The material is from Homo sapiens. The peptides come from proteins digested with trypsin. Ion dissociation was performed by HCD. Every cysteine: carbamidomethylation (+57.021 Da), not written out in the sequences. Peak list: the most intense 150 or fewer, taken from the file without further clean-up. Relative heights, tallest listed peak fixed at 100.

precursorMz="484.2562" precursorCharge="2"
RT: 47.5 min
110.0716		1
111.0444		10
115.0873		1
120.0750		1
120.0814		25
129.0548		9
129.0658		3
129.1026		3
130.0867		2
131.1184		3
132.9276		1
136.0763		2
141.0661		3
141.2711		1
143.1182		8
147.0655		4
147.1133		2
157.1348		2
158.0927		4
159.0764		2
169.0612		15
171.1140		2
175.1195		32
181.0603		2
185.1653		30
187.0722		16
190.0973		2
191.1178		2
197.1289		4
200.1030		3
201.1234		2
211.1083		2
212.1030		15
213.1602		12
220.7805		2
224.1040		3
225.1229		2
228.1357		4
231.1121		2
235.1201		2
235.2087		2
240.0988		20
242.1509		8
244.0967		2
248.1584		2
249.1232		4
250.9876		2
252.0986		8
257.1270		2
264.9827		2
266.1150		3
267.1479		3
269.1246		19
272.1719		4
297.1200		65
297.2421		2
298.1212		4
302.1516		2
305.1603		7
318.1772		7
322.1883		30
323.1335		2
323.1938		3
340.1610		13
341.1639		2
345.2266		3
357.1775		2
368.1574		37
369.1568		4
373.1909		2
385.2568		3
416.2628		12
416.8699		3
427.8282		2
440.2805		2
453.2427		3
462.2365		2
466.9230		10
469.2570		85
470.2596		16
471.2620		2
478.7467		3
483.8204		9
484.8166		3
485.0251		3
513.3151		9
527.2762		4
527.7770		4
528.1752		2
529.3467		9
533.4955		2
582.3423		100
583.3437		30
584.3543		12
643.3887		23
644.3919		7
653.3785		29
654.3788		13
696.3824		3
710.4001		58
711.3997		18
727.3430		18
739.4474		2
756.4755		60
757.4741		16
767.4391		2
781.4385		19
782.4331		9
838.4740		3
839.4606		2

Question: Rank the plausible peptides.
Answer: EGAGALFFR
How sure: almost certain
Could also be: nothing close

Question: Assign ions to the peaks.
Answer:
mz,ion
120.0814,immonium F
129.0658,int(GA)
158.0927,y(1)-NH3
159.0764,a(2)
169.0612,b(2)-H2O
175.1195,y(1)
187.0722,b(2)
200.1030,int(AGA)
240.0988,b(3)-H2O
242.1509,int(GAL)
257.1270,int(GAGA)
297.1200,b(4)-H2O
298.1212,b(4)-H2O 13C
305.1603,y(2)-NH3
322.1883,y(2)
323.1938,y(2) 13C
368.1574,b(5)-H2O
469.2570,y(3)
470.2596,y(3) 13C
471.2620,y(3) 13C2
582.3423,y(4)
583.3437,y(4) 13C
653.3785,y(5)
654.3788,y(5) 13C
710.4001,y(6)
711.3997,y(6) 13C
781.4385,y(7)